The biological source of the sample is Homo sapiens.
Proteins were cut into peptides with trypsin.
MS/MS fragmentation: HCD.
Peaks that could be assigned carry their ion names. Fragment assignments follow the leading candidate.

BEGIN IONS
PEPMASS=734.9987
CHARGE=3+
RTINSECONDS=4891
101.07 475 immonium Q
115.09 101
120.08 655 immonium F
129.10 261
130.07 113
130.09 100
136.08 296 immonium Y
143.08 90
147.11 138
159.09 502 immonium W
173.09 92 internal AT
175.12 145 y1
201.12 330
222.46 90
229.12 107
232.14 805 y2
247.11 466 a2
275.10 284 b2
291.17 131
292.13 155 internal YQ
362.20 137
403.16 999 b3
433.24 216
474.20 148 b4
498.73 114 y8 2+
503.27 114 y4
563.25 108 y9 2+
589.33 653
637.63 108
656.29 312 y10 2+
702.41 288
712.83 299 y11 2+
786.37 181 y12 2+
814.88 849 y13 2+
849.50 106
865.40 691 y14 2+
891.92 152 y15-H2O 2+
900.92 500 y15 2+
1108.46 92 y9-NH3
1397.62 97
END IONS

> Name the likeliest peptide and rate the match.
(pyro)-QYQATGFLWEQYSDRDGR
Posterior probability: 99%
Other candidates: -